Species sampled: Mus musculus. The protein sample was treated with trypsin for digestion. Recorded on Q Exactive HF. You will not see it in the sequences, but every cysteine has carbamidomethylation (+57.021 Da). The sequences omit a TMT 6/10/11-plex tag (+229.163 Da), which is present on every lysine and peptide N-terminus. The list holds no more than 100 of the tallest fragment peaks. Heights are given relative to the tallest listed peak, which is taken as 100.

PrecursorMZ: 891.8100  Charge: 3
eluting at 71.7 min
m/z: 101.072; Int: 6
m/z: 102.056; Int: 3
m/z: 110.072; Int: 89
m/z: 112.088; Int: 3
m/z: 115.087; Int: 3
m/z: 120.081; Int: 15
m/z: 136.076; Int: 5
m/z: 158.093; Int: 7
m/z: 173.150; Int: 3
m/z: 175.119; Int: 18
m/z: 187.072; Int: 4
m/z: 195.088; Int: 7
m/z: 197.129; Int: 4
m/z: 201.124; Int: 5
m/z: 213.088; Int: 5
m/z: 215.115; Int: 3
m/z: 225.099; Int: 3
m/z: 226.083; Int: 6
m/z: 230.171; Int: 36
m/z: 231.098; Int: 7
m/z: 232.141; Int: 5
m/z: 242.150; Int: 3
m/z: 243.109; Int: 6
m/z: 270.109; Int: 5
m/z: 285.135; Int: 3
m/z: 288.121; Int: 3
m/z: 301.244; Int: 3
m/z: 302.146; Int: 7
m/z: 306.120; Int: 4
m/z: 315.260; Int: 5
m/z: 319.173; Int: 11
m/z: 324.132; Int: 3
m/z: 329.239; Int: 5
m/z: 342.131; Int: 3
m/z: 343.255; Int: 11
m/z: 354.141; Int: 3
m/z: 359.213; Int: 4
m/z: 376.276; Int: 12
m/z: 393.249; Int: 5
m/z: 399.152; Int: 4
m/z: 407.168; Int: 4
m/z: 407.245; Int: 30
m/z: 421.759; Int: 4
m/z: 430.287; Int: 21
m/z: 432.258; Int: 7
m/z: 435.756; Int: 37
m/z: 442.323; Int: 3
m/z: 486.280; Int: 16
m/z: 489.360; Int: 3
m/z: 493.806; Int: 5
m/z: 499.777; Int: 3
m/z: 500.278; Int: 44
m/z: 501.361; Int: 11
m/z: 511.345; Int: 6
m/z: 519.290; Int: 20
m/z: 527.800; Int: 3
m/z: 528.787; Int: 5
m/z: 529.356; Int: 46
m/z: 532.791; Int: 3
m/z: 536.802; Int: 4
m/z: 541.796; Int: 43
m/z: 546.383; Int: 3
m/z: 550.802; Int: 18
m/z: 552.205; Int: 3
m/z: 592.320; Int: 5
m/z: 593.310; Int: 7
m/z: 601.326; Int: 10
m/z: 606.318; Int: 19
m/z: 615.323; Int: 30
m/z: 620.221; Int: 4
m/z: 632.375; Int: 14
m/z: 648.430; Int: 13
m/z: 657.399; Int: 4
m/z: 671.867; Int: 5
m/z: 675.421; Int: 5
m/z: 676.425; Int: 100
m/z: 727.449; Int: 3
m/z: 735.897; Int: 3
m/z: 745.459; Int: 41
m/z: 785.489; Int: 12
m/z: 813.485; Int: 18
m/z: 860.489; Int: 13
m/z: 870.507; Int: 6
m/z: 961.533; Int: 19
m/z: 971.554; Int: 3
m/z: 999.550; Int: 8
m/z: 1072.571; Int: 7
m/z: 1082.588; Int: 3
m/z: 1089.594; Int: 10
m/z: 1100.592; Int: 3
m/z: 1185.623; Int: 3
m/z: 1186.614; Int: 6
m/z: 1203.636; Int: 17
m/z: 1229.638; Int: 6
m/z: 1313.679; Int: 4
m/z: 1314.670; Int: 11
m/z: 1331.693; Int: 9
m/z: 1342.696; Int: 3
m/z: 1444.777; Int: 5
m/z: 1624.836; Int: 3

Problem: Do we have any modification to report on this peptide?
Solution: No reportable modification.

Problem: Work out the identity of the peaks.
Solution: {"y1": 175.12, "y2": 232.14, "y3": 319.17, "y4": 432.26, "y5": 519.29, "y6": 632.38, "y7": 745.46, "y8": 860.49, "y9": 961.53, "y10": 1089.59, "y11": 1203.64, "y12": 1331.69, "y13": 1444.78, "b1": 343.26, "b2": 430.29, "b3": 529.36, "b4": 676.43, "b5": 813.49, "b5++": 407.25, "b6": 870.51, "b6++": 435.76, "b7": 999.55, "b7++": 500.28, "b8": 1100.59, "b8++": 550.80, "b9": 1229.64, "b9++": 615.32, "b10++": 671.87, "b11++": 735.90, "y1-NH3": 158.09, "y2-NH3": 215.12, "y3-NH3": 302.15, "y7-H2O": 727.45, "y10-NH3": 1072.57, "y11-H2O": 1185.62, "y11-NH3": 1186.61, "y12-H2O": 1313.68, "y12-NH3": 1314.67, "b3-H2O": 511.35, "b8-H2O": 1082.59, "b8-H2O++": 541.80, "b9-H2O++": 606.32, "a1": 315.26, "a3": 501.36, "a4": 648.43, "a5": 785.49, "a7": 971.55, "int(GE)": 187.07, "int(HG)": 195.09, "int(LS)": 201.12, "int(ET-H2O)": 213.09, "int(ET)": 231.10, "int(IQ)": 242.15, "int(QN)": 243.11, "int(GET-H2O)": 270.11, "int(FH)": 285.14, "int(GET)": 288.12, "int(HGE-H2O)": 306.12, "int(HGE)": 324.13, "immonium Q": 101.07, "immonium E": 102.06, "immonium H": 110.07, "immonium R-NH3": 112.09, "immonium F": 120.08, "whole tag": 230.17}

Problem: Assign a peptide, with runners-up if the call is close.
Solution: LSVFHGETEIQNQTDLLSLSGR (firm, 99%)